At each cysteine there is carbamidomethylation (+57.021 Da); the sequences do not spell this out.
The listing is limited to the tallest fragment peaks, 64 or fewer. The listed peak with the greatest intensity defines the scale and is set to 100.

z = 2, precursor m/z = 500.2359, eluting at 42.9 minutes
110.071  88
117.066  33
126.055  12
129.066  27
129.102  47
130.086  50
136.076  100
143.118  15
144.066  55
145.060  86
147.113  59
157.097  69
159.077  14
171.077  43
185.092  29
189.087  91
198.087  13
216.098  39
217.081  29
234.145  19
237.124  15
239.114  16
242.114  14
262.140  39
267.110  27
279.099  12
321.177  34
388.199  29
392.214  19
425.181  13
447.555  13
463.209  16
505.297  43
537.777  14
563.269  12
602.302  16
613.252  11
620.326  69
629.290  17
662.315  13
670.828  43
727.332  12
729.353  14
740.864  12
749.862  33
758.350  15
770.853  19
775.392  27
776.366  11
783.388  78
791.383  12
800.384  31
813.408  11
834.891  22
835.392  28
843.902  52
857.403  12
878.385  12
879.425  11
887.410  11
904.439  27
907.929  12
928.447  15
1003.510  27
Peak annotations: y1 +K = 147.113; y2 +S = 234.145; y3 +S = 321.177; y4 +A = 392.214; y5 +L = 505.297; y6 +D = 620.326; y7 +Y = 783.388; b2 +DT = 217.081; y1-H2O = 129.102; y1-NH3 = 130.086; a2 = 189.087; Imm-Y = 136.076
Leading candidate: DTYDLASSK (almost certain, 99%)
PTMs: none; Elemental formula: C42H66N10O18; Theoretical neutral mass: 998.4557 Da; Share of listed intensity explained: 33%; Neutral mass: 998.457 Da

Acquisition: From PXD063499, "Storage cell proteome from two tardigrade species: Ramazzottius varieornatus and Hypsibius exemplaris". Species listed for the study: Ramazzottius varieornatus and Hypsibius exemplaris. Storage cells from 100 starved adults per replicate isolated in HBSS, filtered (35 µm), processed with iST kit (lysis, trypsin digestion); nanoLC C18 120 min gradient, Orbitrap Exploris 480 with FAIMS (CV -45/-60), DDA HCD. Experimental condition: material: storage cells; treatment: starved 48 h. Protease used: trypsin. Fragmentation by HCD; spectra measured on Orbitrap Exploris 480.